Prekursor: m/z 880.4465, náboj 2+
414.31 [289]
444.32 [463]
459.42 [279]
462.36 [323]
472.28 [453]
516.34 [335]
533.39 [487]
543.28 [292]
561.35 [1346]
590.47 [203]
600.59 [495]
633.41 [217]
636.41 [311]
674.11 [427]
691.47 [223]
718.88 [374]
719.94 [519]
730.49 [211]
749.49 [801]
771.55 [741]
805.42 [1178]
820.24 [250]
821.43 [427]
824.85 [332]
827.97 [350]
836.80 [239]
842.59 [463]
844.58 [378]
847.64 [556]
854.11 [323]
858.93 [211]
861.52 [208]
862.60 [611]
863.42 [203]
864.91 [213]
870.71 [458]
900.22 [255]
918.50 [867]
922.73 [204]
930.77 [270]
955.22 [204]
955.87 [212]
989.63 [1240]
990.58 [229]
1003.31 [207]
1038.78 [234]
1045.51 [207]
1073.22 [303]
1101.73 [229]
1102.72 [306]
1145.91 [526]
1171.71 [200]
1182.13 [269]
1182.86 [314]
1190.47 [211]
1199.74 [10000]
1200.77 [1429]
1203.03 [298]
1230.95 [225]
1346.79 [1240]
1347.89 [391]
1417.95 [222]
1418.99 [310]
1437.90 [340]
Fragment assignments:
* 414.31 = b5
* 533.39 = a6
* 543.28 = b6-18
* 561.35 = b6
* 590.47 = y5
* 691.47 = y6
* 771.55 = b8
* 805.42 = y7
* 842.59 = b9
* 918.50 = y8
* 989.63 = y9
* 990.58 = y9 13C
* 1102.72 = y10
* 1199.74 = y11
* 1200.77 = y11 13C
* 1346.79 = y12
* 1347.89 = y12 13C
* 1417.95 = y13
First choice: AGVDAFPIALNTNDVDK - 0.99
PTMs: none
Chemical formula: C77H122N20O27
Monoisotopic mass: 1758.8788 Da
Precursor error: -0.2 ppm
Bond coverage: 9 of 16
Organism: Bacillus subtilis

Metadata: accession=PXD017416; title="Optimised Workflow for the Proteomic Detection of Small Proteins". In terms of species, the sample is from Bacillus subtilis subsp. subtilis str. 168. The sample: strain: 168 trp+; material: cells (intracellular proteins); extract: Lys-C digest; method: LTQ Orbitrap Elite, CID. Fragmentation used: CID. MS2 resolution: low (0.5 m/z tolerance).